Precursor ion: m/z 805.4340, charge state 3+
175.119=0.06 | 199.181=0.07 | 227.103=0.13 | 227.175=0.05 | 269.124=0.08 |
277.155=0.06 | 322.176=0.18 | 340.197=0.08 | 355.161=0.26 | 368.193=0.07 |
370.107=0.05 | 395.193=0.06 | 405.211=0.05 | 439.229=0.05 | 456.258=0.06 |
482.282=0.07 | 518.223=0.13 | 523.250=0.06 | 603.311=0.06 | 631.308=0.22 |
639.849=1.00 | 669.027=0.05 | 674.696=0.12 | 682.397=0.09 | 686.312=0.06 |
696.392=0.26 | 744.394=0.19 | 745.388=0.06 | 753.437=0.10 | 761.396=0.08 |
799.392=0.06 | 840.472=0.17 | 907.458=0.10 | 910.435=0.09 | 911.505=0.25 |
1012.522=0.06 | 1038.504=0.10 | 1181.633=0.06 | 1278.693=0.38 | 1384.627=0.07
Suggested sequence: [Gln->pyro-Glu]-QLPAPEQYIIPGGGVASASLHVAR, probability 90%
Formula: C109H172N30O32; Monoisotopic mass: 2413.2754 Da; Share of listed intensity explained: 83%; Bond coverage: 11 of 23; Source protein: Corrinoid adenosyltransferase MMAB (PSYICH_LOCUS1513, A0A9P0CIX7); Taxon: Psylliodes chrysocephalus; Stretches of unproven order: Q1-P3, A4-Y8, G12-V15, S19-L20, H21-A23
Peak assignments: 175.119 y1 | 199.181 int(II-CO) | 227.103 int(PE) | 227.175 int(II) | 269.124 int(PGGG) | 277.155 int(YI) | 322.176 b3 | 355.161 int(PEQ) | 368.193 int(PGGGV) | 395.193 int(PAPE) | 405.211 int(QYI) | 439.229 int(PGGGVA) | 456.258 y9++ | 482.282 y4 | 518.223 int(PEQY) | 523.250 int(PAPEQ) | 631.308 int(PEQYI) | 639.849 y14++ | 682.397 y6 | 686.312 int(PAPEQY) | 696.392 y15++ | 744.394 int(PEQYII) | 753.437 y7 | 840.472 y8 | 910.435 b8 | 911.505 y9 | 1181.633 y13 | 1278.693 y14

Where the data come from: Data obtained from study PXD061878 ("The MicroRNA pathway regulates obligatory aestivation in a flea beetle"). Sample source (organism): Psylliodes chrysocephalus. The sample: material: whole body, adult females (pool of 4). The protease here was trypsin. Fragmentation was carried out by HCD, with Q Exactive as the instrument.